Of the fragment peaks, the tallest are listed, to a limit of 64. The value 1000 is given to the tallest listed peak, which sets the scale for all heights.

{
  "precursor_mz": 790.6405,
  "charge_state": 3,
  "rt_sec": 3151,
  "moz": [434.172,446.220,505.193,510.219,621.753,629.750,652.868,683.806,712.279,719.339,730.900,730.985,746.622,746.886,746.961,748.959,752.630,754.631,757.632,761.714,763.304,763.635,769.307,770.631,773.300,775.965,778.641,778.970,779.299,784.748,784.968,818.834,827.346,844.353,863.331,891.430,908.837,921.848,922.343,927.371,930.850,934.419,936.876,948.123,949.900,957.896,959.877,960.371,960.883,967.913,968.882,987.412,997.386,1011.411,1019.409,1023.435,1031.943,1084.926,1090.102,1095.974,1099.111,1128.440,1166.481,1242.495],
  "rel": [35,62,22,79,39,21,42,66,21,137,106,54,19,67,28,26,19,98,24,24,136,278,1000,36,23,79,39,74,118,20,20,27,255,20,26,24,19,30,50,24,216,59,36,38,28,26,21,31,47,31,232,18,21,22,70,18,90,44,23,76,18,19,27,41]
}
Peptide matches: no reliable match

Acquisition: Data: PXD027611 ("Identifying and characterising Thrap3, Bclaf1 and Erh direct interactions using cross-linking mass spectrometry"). The analysed material came from Mus musculus. Digestion: trypsin. Mass spectrometer Orbitrap Fusion Lumos, fragmentation CID.